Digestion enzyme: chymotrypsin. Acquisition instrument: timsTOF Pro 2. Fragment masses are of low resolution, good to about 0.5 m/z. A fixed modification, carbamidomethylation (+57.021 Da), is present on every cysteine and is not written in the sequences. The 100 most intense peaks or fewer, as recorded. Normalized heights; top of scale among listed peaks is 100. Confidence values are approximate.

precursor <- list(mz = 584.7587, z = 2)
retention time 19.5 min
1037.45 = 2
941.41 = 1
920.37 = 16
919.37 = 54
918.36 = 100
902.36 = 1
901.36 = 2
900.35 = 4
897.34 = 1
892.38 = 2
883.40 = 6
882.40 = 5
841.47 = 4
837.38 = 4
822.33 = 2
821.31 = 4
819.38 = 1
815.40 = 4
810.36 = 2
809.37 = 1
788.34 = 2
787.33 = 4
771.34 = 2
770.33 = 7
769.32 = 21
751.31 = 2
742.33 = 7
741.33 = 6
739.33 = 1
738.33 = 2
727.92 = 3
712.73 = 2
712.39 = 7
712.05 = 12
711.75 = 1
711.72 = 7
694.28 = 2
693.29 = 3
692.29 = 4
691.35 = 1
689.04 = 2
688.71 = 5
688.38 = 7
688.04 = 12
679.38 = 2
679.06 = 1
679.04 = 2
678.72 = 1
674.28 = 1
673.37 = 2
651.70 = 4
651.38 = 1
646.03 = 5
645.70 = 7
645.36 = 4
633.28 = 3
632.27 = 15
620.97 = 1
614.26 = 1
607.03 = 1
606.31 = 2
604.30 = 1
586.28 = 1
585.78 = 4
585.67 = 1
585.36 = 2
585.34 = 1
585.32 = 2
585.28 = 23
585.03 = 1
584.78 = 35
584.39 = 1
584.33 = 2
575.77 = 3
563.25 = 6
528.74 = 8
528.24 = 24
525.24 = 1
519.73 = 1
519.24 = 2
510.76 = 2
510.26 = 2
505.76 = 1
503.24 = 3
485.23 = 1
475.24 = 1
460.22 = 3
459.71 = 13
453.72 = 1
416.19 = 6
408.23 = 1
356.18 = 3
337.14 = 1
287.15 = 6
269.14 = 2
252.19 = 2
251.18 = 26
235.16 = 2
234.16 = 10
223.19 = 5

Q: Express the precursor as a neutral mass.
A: 1167.503 Da, i.e. (m/z − 1.00728) × 2.

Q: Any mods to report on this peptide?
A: No, there is none to report.

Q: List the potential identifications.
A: LHPEEFEHM
Probability correct: 99%

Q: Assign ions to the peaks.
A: 918.36 is y7; 919.37 is y7 M+1; 251.18 is b2; 528.24 is y8++; 459.71 is y7++; 234.16 is b2-NH3; 563.25 is y4; 287.15 is y2; 416.19 is y3; 882.40 is b7; 223.19 is a2; 900.35 is y7-H2O; 692.29 is y5; 821.31 is y6; 575.77 is precursor-H2O++; 606.31 is b5; 901.36 is y7-H2O M+1; 822.33 is y6 M+1

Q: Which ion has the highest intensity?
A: Peak at m/z 918.36, assigned y7: the last 7 residues (PEEFEHM), charge 1+.

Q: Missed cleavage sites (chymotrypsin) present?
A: Cleavage did not occur after L1 and F6; the total is 2.

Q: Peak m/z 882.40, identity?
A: At m/z 882.40: b7, corresponding to the first 7 residues (LHPEEFE), charge 1+.

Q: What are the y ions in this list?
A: y2, y3, y4, y5, y6, y7 and y8.